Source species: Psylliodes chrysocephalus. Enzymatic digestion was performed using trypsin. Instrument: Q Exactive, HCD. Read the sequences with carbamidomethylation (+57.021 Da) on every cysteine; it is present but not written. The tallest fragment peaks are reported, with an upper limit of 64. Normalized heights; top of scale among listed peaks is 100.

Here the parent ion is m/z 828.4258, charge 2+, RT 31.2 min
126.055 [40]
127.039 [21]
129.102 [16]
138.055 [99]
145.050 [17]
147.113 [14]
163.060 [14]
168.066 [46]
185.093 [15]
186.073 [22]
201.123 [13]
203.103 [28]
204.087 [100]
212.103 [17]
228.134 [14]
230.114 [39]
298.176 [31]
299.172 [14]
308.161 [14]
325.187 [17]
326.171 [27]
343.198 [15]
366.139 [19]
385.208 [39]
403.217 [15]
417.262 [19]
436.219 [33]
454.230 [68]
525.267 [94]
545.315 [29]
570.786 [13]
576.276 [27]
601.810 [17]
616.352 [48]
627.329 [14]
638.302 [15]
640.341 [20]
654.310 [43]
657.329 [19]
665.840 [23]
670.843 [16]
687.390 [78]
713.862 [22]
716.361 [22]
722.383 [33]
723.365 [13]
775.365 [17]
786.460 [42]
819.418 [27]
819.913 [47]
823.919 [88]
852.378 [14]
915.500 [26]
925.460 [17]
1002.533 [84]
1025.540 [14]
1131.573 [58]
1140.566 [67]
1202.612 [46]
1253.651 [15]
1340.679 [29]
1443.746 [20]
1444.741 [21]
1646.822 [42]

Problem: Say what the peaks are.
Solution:
ion	m/z
y1 +K	147.113
y4 +QNR	545.315
y5 +A	616.352
y6 +A	687.390
y7 +V	786.460
y8 +E	915.500
y9 +S	1002.533
y10 +E	1131.573
y11 +A	1202.612
y11++	601.810
y12++ +Q	665.840
y13++ +T	716.361
b3 +[Gln->pyro-Glu]-QLT	326.171
b4 +Q	454.230
b5 +A	525.267
b6 +E	654.310
y1-H2O	129.102
y12-NH3++	657.329
b3-H2O	308.161
b4-H2O	436.219
b8-H2O	852.378
a3	298.176
parent-H2O++	819.418
parent-NH3++	819.913
internal-TQ-H2O	212.103
internal-TQ	230.114
internal-LTQ-H2O	325.187
internal-LTQ	343.198

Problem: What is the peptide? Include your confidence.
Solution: [Gln->pyro-Glu]-QLTQAESEVAAQNRK
Probability: 0.90